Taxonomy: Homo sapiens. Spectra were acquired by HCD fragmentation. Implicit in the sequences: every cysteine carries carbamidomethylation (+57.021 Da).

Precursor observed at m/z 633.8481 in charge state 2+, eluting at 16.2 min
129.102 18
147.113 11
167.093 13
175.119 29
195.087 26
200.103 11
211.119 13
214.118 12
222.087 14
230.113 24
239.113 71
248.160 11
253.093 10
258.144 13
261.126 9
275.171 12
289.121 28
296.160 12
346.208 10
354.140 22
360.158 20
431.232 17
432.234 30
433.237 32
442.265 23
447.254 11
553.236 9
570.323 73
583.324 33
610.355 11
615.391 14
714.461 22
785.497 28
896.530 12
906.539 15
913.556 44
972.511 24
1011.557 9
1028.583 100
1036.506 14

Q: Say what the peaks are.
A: 175.12 y1+ | 615.39 y5+ | 714.46 y6+ | 785.50 y7+ | 913.56 y8+ | 1028.58 y9+ | 583.32 y10++ | 239.11 b2+ | 354.14 b3+ | 553.24 b5+ | 896.53 y8-NH3+ | 1011.56 y9-NH3+ | 211.12 a2+ | 200.10 int(QA) | 253.09 int(HD)

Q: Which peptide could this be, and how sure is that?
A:
* THDQAVQALKR	secure, 99%

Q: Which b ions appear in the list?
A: b2, b3 and b5.

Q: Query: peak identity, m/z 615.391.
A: Peak m/z 615.391 -> y5+: the last 5 residues (QALKR), charge 1+.

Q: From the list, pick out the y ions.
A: y1, y5, y6, y7, y8, y9 and y10.